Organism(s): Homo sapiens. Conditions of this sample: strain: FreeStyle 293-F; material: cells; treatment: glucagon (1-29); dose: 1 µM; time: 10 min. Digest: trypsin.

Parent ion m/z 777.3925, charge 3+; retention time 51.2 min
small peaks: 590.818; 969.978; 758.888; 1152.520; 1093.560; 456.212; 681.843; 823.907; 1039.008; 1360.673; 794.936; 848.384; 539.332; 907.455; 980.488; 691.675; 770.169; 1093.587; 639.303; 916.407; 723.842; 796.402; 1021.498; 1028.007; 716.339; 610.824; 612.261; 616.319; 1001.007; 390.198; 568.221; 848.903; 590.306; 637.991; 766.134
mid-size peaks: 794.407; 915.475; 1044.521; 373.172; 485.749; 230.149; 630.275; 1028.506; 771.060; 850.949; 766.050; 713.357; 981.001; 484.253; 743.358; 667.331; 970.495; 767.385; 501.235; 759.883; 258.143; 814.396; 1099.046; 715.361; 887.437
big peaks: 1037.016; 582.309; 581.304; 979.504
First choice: [Carbamidomethyl]-SLDQEIARPLENENQEFLK
Conf.: 85%
Next best: other (15%)
Chemical formula: C100H160N28O36
Monoisotopic mass: 2329.1550 Da
Precursor mass error: +0.3 ppm
Explained intensity: 59%
Taxon: Homo sapiens
Stretches of unproven order: P9-L10, E13-K19
Labelled peaks: 230.149: a2 | 258.143: b2 | 373.172: b3 | 485.749: b8^2 | 501.235: b4 | 582.309: b10-17^2 | 590.818: b10^2 | 612.261: b5-18 | 630.275: b5 | 715.361: a6 | 743.358: b6 | 758.888: y12^2 | 794.407: y13^2 | 814.396: b7 | 850.949: y14^2 | 907.455: y7 | 915.475: y15^2 | 970.495: b8 | 979.504: y16^2 | 1021.498: y8 | 1028.007: y17-18^2 | 1028.506: y17-17^2 | 1037.016: y17^2 | 1093.560: y18^2 | 1360.673: y11